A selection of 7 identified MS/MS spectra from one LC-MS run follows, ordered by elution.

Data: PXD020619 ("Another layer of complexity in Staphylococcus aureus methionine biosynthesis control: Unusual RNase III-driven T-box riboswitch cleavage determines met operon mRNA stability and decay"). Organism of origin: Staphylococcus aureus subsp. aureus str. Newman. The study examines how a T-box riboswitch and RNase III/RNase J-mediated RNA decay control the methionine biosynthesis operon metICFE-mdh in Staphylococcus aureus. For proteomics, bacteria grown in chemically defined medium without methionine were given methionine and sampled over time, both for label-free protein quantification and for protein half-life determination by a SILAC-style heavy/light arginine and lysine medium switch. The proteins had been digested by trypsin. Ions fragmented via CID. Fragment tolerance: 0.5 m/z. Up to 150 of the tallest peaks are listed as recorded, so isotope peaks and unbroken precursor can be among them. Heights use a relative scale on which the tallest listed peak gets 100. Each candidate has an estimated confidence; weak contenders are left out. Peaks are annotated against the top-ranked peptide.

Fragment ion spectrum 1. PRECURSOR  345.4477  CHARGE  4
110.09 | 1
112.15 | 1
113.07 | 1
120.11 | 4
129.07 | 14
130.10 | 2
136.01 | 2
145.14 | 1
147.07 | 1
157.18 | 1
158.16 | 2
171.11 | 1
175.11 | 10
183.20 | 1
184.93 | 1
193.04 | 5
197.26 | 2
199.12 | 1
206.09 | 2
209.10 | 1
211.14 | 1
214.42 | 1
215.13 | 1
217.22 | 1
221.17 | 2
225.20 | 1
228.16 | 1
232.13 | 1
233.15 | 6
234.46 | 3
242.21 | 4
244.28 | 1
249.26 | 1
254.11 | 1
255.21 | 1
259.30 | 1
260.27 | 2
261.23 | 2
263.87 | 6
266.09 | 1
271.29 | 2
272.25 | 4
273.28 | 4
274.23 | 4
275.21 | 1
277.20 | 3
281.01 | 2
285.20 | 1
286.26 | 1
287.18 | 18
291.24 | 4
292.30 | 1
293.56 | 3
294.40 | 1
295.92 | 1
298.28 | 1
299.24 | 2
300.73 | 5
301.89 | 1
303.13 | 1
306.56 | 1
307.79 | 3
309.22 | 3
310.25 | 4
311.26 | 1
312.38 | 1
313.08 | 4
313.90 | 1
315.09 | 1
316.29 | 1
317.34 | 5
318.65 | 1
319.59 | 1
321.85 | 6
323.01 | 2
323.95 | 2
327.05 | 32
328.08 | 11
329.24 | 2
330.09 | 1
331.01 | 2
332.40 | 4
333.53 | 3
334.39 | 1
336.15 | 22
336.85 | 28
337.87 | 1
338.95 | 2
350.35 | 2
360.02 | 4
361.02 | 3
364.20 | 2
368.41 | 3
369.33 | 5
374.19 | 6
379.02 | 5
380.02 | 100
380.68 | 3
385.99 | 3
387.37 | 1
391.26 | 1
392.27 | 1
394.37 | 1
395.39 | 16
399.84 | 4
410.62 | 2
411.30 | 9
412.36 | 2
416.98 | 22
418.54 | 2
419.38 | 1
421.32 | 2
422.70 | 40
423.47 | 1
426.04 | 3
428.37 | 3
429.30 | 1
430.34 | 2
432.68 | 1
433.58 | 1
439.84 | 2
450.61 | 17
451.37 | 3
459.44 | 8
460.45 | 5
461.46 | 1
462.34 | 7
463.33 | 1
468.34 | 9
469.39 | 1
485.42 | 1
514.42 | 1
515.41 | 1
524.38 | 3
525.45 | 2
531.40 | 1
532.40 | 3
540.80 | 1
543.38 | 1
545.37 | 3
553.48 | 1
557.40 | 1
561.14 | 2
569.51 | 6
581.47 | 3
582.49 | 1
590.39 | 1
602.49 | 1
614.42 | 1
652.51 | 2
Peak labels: y10+++ 380.02; y11+++ 422.70; y6++ 327.05; y7++ 395.39; y1+ 175.11; y4+ 468.34; y3+ 411.30; b4+ 462.34; y2+ 274.23; b2+ 242.21; y5+ 581.47; b3+ 299.24; y3+ 13C 412.36; b4+ 13C 463.33; y4+ 13C 469.39; y5+ 13C 582.49
Likeliest peptide: LKGYQHAIGHVR
Reliability: 0.99
Modified residues: none; Monoisotopic mass: 1377.7630 Da; Error: -0.9 ppm; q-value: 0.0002; From protein: Amidophosphoribosyltransferase (purF, P65831)

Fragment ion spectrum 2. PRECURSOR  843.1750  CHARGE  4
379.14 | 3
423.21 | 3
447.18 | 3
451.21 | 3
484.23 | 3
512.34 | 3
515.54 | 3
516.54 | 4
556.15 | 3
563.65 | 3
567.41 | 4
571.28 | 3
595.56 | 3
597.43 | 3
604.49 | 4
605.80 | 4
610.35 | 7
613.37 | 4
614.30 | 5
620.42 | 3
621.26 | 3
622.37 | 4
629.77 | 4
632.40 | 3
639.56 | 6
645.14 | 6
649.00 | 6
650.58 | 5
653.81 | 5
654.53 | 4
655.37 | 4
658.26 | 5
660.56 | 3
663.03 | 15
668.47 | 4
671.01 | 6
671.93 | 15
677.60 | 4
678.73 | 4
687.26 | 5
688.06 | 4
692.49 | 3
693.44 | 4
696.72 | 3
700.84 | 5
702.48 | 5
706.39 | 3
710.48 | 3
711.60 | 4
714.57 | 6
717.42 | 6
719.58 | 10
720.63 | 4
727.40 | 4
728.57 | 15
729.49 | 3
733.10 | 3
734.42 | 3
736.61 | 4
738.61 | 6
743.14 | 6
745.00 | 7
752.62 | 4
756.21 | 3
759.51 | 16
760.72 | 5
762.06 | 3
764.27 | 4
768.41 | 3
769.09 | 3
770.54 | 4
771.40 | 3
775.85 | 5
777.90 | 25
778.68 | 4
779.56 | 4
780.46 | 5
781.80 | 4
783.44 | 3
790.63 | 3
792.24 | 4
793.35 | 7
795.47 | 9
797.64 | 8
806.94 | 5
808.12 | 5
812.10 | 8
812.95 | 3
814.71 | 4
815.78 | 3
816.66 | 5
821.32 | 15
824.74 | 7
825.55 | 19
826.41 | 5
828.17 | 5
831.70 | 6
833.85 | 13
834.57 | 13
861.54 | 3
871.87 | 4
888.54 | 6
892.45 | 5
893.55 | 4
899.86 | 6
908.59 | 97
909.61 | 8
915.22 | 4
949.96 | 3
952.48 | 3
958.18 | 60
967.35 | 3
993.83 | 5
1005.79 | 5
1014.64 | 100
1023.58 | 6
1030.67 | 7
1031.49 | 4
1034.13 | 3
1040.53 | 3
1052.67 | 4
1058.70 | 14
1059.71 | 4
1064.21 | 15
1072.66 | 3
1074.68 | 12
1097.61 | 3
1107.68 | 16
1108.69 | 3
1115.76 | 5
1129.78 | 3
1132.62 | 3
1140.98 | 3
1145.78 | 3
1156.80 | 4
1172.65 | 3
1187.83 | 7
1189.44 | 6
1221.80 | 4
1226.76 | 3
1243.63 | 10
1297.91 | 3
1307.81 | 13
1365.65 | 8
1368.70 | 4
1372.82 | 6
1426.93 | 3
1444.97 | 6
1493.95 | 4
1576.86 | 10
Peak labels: y18++ 1014.64; y16++ 908.59; y17++ 958.18; b14++ 777.90; y20++ 1107.68; b12-H2O++ or b18-H2O+++ 663.03; b13++ 728.57; b12++ 671.93; y19++ 1064.21; b24-H2O++ 1307.81; b13-H2O++ 719.58; b11+ 1243.63; y14++ 795.47; y12+ 1365.65; y9+ 1023.58; b8+ 892.45
Likeliest peptide: GVLHDKELTYSVIVPESHPNMPSTVTEAYR
Reliability: 0.99
Modified residues: none; Monoisotopic mass: 3368.6711 Da; Error: -0.1 ppm; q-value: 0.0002; From protein: Octanoyltransferase LipM (lipM, A0A0H3K8B7)

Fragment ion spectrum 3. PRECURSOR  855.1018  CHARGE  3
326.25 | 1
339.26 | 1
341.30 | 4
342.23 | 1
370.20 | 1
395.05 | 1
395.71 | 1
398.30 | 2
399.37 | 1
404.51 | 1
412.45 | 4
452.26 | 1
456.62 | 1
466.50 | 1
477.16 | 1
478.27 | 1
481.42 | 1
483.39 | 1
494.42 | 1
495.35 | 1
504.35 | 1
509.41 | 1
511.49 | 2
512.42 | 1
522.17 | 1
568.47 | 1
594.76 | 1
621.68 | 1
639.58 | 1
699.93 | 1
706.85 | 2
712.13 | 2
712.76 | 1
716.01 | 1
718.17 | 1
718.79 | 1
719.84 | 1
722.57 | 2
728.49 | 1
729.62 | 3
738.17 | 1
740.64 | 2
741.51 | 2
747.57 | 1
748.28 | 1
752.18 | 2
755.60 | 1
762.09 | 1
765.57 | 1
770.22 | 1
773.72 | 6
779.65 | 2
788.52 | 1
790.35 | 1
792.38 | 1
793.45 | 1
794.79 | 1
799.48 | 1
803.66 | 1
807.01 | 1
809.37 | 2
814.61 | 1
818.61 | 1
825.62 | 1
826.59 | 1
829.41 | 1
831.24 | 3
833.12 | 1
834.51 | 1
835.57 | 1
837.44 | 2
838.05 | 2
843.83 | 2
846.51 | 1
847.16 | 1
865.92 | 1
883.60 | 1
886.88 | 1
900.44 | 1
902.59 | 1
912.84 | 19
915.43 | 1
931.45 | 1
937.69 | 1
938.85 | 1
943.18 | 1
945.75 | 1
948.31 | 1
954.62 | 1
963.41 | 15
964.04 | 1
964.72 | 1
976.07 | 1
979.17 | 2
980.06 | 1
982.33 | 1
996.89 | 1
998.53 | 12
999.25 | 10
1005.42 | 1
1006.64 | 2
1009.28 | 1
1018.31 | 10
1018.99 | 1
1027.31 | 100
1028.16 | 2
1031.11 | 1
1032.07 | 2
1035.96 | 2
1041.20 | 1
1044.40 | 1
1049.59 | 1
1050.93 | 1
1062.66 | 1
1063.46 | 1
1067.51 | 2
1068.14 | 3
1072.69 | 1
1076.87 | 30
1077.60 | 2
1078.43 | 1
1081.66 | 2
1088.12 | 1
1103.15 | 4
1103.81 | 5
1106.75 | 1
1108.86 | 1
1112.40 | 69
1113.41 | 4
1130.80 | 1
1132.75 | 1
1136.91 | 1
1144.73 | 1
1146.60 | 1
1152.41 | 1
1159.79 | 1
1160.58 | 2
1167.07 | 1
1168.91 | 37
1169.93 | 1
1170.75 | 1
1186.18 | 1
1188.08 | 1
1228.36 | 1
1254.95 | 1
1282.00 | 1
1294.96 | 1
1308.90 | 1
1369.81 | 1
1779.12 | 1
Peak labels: y19++ 1027.31; y21++ 1112.40; y22++ 1168.91; y20++ 1076.87; y16++ 912.84; y17++ 963.41; y18++ 998.53; y21-H2O++ 1103.15; b4+ 412.45; b3+ 341.30; y20-H2O+++ 712.13; a9+ 809.37
Likeliest peptide: NLIAVGATPLAMTDC(cam)LNYGSPEKK
Reliability: 0.90
Modified residues: carbamidomethylation on C15; Monoisotopic mass: 2562.2822 Da; Error: +0.5 ppm; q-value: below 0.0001; From protein: Phosphoribosylformylglycinamidine synthase subunit PurL (purL, A6QFS7)

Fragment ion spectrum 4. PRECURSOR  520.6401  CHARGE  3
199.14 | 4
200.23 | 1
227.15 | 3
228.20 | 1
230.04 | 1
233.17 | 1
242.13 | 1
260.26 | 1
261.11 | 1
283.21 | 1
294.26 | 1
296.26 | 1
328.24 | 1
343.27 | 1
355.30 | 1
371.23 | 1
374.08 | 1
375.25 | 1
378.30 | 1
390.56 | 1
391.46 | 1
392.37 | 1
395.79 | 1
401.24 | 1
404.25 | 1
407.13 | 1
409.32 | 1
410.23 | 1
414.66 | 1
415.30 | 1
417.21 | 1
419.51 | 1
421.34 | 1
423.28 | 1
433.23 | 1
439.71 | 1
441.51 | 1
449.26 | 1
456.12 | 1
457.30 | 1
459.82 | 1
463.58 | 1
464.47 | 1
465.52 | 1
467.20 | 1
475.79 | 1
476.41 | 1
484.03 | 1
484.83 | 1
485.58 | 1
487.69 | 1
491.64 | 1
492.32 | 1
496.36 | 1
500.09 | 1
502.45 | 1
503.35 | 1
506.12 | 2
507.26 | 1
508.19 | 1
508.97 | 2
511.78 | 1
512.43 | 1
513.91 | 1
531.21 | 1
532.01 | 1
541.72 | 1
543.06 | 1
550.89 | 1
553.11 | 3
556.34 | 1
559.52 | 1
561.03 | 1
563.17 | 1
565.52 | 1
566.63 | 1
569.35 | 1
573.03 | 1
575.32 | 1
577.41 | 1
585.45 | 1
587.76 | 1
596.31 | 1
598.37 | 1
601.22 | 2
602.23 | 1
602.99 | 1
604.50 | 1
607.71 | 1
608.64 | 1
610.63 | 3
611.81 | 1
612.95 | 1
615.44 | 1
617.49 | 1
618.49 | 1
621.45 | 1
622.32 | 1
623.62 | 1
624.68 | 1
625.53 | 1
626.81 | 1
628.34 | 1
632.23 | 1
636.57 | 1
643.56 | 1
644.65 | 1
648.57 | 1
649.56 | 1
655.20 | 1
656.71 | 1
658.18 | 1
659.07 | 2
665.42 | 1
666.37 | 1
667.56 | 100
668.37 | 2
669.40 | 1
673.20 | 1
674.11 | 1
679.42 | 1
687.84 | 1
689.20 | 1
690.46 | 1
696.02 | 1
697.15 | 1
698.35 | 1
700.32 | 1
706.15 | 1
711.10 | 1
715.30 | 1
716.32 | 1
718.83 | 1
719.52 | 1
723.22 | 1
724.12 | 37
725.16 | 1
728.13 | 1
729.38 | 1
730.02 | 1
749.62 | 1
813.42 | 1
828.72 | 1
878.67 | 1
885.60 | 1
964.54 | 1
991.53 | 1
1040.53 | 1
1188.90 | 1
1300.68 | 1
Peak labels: y11++ 667.56; y12++ 724.12; a2+ 199.14; b2+ 227.15; y9++ 553.11; y10++ 610.63; y11-NH3++ 659.07; y4+ 506.12; y4+ 13C 507.26
Likeliest peptide: ILNDILEKDVIFK
Reliability: 0.90
Modified residues: none; Monoisotopic mass: 1558.8970 Da; Error: +0.9 ppm; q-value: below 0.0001; From protein: Aerobactin biosynthesis IucA/IucC family protein (NWMN_2082, A0A0H3K9S8)

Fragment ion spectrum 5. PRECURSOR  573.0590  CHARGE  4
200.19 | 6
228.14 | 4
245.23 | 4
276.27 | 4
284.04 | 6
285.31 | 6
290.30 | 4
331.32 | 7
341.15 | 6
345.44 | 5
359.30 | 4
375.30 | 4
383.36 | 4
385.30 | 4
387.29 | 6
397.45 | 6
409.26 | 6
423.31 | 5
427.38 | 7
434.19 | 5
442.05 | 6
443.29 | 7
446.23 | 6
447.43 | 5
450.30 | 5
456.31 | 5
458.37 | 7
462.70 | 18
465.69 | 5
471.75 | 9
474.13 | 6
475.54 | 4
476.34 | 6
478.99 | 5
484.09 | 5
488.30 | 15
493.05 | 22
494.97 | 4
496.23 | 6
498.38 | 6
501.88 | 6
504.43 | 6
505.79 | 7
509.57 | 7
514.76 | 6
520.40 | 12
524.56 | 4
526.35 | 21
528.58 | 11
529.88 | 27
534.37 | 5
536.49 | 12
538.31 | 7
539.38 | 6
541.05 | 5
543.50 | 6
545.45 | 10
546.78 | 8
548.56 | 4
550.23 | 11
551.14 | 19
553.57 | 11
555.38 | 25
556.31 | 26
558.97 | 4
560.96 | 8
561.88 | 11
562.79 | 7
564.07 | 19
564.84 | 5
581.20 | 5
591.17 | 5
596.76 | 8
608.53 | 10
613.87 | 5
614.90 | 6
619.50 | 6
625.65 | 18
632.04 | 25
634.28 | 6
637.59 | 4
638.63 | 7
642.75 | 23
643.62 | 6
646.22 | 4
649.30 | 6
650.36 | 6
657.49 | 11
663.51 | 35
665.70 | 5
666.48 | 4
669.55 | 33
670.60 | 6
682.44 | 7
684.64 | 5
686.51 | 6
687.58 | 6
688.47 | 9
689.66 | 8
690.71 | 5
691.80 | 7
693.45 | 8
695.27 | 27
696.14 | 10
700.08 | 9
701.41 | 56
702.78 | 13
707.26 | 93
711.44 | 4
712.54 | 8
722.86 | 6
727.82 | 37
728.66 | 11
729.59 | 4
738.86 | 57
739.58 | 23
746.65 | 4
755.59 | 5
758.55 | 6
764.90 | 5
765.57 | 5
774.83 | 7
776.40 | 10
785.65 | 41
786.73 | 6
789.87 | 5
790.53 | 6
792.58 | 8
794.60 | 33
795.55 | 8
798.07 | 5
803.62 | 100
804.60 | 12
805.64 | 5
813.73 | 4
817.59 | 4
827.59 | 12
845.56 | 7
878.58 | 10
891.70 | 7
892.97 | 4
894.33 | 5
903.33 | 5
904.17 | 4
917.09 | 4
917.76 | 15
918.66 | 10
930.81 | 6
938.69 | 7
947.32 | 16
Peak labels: y13++ 803.62; y18+++ 707.26; y12++ 738.86; b13++ 663.51; y17+++ 669.55; y13-H2O++ 794.60; y11++ 695.27; b11-H2O++ 556.31; y16++ 947.32; y5+ 688.47; b15-H2O++ 792.58
Likeliest peptide: GLLLSSIESNDPVLYFEHKK
Reliability: 0.90
Modified residues: none; Monoisotopic mass: 2288.2052 Da; Error: +0.7 ppm; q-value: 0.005; From protein: Pyruvate dehydrogenase E1 component subunit beta (NWMN_1422, A0A0H3KGN6)

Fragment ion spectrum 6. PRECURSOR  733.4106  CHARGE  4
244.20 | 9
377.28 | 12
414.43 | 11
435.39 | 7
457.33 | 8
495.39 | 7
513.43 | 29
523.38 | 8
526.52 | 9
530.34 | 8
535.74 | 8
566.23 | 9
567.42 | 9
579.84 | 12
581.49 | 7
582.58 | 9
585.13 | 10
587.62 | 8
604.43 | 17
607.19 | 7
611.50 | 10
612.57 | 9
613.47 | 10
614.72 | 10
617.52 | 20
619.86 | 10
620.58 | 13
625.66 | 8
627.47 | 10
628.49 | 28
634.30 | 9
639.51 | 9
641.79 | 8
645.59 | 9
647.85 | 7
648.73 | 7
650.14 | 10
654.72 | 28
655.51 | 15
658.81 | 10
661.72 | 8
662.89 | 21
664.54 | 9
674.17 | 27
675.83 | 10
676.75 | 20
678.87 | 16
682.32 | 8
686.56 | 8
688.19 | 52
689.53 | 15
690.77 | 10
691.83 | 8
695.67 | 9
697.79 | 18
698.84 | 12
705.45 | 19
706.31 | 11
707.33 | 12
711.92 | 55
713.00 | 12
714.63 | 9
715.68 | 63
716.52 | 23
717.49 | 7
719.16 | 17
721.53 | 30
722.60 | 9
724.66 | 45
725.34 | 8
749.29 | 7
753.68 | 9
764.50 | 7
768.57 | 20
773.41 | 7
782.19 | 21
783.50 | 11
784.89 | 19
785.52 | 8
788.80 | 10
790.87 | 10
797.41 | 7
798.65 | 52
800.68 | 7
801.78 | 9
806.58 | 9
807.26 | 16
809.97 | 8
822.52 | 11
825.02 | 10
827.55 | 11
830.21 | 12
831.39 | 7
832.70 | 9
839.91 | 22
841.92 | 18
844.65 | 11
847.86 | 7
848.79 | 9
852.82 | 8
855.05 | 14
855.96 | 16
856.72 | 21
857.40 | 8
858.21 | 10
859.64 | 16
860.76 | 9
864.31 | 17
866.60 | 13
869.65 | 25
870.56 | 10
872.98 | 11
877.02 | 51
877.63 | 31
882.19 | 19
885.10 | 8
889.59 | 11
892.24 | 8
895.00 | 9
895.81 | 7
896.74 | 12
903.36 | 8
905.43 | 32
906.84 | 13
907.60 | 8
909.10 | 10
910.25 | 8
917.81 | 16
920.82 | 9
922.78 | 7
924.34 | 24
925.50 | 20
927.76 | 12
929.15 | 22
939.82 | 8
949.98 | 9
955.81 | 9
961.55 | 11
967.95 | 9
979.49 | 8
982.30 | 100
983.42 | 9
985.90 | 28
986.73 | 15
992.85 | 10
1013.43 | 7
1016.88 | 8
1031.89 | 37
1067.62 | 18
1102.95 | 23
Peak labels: b20++ 982.30; b22+++ 711.92; y8+ 798.65; b21+++ 688.19; b18++ 877.02; b21++ 1031.89; b28+++ 905.43; y5+ 513.43; y6+ 628.49; y9+ 869.65; y4+ 414.43; y9+ 13C 870.56; y19++ 939.82; b8-H2O+ 764.50; y9++ 435.39; y5-H2O+ 495.39
Likeliest peptide: VDKHSTGGVGDTTTLVLAPLVAAVDVPVAK
Reliability: 0.99
Modified residues: none; Monoisotopic mass: 2929.6124 Da; Error: +0.3 ppm; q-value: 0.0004; From protein: Pyrimidine-nucleoside phosphorylase (pdp, Q99SC3)

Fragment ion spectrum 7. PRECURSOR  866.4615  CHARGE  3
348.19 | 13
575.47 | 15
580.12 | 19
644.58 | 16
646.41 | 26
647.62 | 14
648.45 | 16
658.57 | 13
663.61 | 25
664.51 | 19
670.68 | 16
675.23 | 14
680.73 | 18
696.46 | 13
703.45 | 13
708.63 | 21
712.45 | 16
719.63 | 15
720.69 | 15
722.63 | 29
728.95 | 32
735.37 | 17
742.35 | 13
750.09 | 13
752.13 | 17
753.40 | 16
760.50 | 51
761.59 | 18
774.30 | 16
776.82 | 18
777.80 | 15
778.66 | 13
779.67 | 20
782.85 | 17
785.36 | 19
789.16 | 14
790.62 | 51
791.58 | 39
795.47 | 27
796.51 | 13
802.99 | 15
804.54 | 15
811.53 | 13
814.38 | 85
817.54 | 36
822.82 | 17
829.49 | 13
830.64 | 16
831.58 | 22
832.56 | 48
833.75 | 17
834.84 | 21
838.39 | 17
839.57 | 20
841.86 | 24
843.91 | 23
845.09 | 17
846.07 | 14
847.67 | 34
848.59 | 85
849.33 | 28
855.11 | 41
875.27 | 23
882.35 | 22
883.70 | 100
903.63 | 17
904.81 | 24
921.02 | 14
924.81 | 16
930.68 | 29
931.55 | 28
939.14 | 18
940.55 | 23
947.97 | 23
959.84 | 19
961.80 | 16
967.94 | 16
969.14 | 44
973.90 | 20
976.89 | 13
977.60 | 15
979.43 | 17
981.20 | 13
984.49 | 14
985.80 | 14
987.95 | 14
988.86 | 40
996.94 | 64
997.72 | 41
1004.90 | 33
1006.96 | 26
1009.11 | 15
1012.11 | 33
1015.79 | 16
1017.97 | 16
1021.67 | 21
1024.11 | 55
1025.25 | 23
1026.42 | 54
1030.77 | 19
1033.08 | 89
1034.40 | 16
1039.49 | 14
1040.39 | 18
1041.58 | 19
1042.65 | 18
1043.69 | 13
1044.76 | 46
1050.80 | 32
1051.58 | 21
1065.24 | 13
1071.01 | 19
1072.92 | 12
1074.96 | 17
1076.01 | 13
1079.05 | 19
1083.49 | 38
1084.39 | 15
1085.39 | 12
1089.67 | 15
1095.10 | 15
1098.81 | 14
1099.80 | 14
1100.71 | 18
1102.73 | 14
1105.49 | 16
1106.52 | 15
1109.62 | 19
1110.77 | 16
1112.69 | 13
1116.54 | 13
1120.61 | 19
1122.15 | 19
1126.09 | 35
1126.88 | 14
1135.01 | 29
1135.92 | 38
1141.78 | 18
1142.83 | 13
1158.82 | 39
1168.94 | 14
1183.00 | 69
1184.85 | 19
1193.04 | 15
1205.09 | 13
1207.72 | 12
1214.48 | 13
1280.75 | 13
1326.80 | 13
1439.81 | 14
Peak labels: y17++ 883.70; b24++ 1183.00; y7+ 760.50; b9+ 832.56; y10+ 1044.76; y11+ 1158.82; y23++ or b23++ 1126.09; b21++ 1012.11; y14++ 728.95; y9+ 930.68; y6+ 646.41; y7+ 13C 761.59; b12+ 1141.78; b9+ 13C 833.75; y5+ 575.47; b14+ 1326.80; b20++ 976.89; b3+ 348.19; b12+ 13C 1142.83
Likeliest peptide: FEASVAGGIPIVNAINNGLNANNISK
Reliability: 0.90
Modified residues: none; Monoisotopic mass: 2596.3609 Da; Error: +0.7 ppm; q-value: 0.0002; From protein: Homoserine dehydrogenase (metL, A0A0H3K8E1)